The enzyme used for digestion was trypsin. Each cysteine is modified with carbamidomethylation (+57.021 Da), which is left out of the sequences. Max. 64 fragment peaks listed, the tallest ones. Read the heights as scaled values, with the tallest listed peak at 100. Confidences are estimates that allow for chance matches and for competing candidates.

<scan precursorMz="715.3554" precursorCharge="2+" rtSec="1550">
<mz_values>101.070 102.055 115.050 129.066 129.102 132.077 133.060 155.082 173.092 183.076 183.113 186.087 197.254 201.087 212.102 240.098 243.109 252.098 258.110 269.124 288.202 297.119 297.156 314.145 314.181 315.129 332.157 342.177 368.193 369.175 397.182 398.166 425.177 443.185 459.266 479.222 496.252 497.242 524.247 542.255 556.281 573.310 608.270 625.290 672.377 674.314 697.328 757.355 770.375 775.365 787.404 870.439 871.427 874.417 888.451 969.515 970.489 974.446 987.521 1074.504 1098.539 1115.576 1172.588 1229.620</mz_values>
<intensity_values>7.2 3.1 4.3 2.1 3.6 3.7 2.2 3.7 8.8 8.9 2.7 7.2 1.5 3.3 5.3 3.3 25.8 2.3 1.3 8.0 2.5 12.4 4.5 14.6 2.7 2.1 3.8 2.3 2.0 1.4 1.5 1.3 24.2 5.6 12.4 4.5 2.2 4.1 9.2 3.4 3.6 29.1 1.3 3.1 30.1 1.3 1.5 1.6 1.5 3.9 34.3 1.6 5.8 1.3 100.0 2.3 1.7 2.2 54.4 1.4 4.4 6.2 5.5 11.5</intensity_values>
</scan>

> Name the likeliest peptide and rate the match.
  EAGGQVTDVNGNRL: 0.99

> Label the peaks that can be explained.
288.20 (y2) | 459.27 (y4) | 573.31 (y5) | 672.38 (y6) | 787.40 (y7) | 888.45 (y8) | 987.52 (y9) | 1115.58 (y10) | 1172.59 (y11) | 1229.62 (y12) | 201.09 (b2) | 258.11 (b3) | 315.13 (b4) | 443.19 (b5) | 542.26 (b6) | 556.28 (y5-NH3) | 770.38 (y7-NH3) | 870.44 (y8-H2O) | 871.43 (y8-NH3) | 969.52 (y9-H2O) | 970.49 (y9-NH3) | 183.08 (b2-H2O) | 240.10 (b3-H2O) | 297.12 (b4-H2O) | 425.18 (b5-H2O) | 524.25 (b6-H2O) | 625.29 (b7-H2O) | 102.06 (a1) | 173.09 (a2) | 115.05 (internal-GG) | 129.07 (internal-AG) | 186.09 (internal-GQ) | 243.11 (internal-GGQ) | 314.15 (internal-AGGQ) | 342.18 (internal-GGQV) | 101.07 (imm Q)